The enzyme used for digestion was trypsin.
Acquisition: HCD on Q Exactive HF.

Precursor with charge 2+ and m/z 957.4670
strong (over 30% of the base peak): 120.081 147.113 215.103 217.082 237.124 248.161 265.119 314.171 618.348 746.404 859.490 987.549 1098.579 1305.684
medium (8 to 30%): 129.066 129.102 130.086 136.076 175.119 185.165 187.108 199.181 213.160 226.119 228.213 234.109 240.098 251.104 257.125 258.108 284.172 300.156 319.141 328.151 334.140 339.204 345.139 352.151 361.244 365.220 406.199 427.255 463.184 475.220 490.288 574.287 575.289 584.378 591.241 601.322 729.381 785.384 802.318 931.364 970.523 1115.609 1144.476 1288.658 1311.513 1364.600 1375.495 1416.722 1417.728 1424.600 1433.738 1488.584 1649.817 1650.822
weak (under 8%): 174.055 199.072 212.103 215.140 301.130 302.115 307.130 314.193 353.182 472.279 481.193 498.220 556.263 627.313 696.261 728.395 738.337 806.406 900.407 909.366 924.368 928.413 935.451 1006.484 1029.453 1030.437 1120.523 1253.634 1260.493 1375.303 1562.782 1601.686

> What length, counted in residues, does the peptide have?
Residue count: 15.

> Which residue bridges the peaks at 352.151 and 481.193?
The spacing comes out at 129.042. That corresponds to glutamate (E), residue mass 129.043.

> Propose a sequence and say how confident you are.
{"TYSEQW(+3.99)QQLQQELTK": "probable"}

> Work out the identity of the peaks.
147.113: y(1)
248.161: y(2)
361.244: y(3)
490.288: y(4)
618.348: y(5)
746.404: y(6)
859.490: y(7)
987.549: y(8)
1115.609: y(9)
1305.684: y(10)
1433.738: y(11)
1562.782: y(12)
1649.817: y(13)
265.119: b(2)
352.151: b(3)
481.193: b(4)
129.102: y(1)-H2O
130.086: y(1)-NH3
472.279: y(4)-H2O
601.322: y(5)-NH3
728.395: y(6)-H2O
729.381: y(6)-NH3
970.523: y(8)-NH3
1098.579: y(9)-NH3
1288.658: y(10)-NH3
1416.722: y(11)-NH3
334.140: b(3)-H2O
463.184: b(4)-H2O
591.241: b(5)-H2O
909.366: b(7)-H2O
237.124: a(2)
199.072: internal SE-H2O
215.140: internal LT
217.082: internal SE
240.098: internal EQ-H2O
251.104: internal YS
257.125: internal QQ
258.108: internal EQ
319.141: internal QW(+3.99)
345.139: internal SEQ
136.076: Imm-Y
1417.728: y(11)-NH3 M+1
1650.822: y(13) M+1

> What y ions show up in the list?
y1, y2, y3, y4, y5, y6, y7, y8, y9, y10, y11, y12 and y13.